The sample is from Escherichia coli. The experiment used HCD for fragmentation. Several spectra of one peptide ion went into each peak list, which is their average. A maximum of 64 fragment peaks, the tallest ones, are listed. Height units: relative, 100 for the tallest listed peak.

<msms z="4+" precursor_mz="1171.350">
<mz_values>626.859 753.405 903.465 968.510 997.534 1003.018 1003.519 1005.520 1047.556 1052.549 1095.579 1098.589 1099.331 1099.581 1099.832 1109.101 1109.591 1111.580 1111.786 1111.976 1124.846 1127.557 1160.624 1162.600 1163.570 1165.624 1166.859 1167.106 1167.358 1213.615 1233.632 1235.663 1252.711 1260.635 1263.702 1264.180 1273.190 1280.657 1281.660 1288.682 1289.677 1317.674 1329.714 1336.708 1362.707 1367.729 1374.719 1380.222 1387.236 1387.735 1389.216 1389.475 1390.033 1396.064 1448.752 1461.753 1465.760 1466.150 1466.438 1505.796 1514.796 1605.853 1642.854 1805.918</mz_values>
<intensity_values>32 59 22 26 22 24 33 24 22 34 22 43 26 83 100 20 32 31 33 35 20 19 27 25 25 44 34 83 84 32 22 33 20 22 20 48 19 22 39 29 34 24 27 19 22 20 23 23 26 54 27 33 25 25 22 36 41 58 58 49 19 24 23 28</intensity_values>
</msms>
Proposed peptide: NATPITN[Deamidated]KFTN[Deamidated]TSGFANKTQDVLLVAQYQFDFGLRPSIAYTK
Posterior probability: 0.20
Competing matches: NATPITNKFTN[Deamidated]TSGFAN[Deamidated]KTQDVLLVAQYQFDFGLRPSIAYTK [0.15]; NATPITN[Deamidated]KFTNTSGFAN[Deamidated]KTQDVLLVAQYQFDFGLRPSIAYTK [0.15]; N[Deamidated]ATPITNKFTN[Deamidated]TSGFANKTQDVLLVAQYQFDFGLRPSIAYTK [0.10]
Localization is not certain.
Identified fragments (best match): 1252.711: y11 | 626.859: y11++ | 1367.729: y12 | 1514.796: y13 | 1642.854: y14 | 1805.918: y15 | 903.465: y15++ | 1003.018: y17++ | 1052.549: y18++ | 1109.101: y19++ | 1165.624: y20++ | 1336.708: y23++ | 1387.236: y24++ | 1396.064: y37+++ | 1099.832: y39++++ | 1127.557: b21++ | 1233.632: b23++ | 1235.663: y11-NH3 | 1263.702: y22-H2O++ | 1264.180: y22-NH3++ | 1281.660: b24-NH3++ | 1166.859: precursor-H2O++++ | 1167.106: precursor-NH3++++ | 1003.519: y17++ M+1 | 1109.591: y19++ M+1 | 1167.358: precursor-NH3++++ M+1 | 1387.735: y24++ M+1